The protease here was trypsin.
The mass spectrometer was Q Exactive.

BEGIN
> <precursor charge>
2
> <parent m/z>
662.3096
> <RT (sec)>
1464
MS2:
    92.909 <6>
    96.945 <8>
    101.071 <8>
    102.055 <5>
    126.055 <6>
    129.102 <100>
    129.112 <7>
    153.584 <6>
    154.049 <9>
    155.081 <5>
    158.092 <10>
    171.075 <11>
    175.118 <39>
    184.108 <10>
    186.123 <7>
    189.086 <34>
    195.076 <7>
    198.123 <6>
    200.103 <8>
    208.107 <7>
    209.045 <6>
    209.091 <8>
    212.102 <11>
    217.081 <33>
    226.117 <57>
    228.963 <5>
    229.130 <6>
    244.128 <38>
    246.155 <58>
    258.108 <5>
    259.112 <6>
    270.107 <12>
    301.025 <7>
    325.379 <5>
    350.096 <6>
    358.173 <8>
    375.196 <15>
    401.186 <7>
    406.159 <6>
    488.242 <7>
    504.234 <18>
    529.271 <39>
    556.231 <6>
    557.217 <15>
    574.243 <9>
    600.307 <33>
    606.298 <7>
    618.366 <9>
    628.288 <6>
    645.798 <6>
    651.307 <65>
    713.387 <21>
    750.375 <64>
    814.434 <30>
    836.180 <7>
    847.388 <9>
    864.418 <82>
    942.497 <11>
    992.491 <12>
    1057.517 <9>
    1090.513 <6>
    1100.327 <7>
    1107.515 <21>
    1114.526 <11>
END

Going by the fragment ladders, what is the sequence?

Converting the precursor at m/z 662.3096 (2+) to neutral mass gives 1322.605 Da.

y series, read from the C-terminus, starting from water plus a proton (19.018):
y1 175.118: +156.100 = R
y2 246.155: +71.037 = A
y3 375.196: +129.041 = E
y4 504.234: +129.038 = E
y5 651.307: +147.073 = F
y6 750.375: +99.068 = V
y7 864.418: +114.043 = N
Whole peptide (MH+) minus the last y ion: 459.19 = a gap (residues unknown)

Take a proton (1.007) as the start and read the b series from the N-terminus:
b2 217.081: +216.074 = possibly C + L/I, or D + T, or E + S
b? 574.243: +357.162 = a gap (residues unknown)

Joining the ladders at b 217.081 and y 864.418: 243.12 = possibly D + K, or G + W, or R + S

Sequence with mass gaps: [216.074 Da][243.12 Da]NVFEEAR.

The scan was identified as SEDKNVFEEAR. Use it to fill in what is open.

SE accounts for the 216.074 gap (calc. 216.075).
DK accounts for the 243.12 gap (calc. 243.122).
Its calculated mass is 1322.610 Da, and the precursor gives 1322.605.

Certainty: almost certain, 99%
Fragment ions:
- y1, 175.118
- y2, 246.155
- y3, 375.196
- y4, 504.234
- y5, 651.307
- y6, 750.375
- y7, 864.418
- b2, 217.081
- b5, 574.243
- y1-NH3, 158.092
- y2-NH3, 229.130
- y3-NH3, 358.173
- y7-NH3, 847.388
- y8-NH3++, 488.242
- y9-NH3, 1090.513
- b5-H2O, 556.231
- b5-NH3, 557.217
- a2, 189.086
- int. DK, 244.128
- int. FEE, 406.159
- Imm-E, 102.055
- Imm-R, 129.112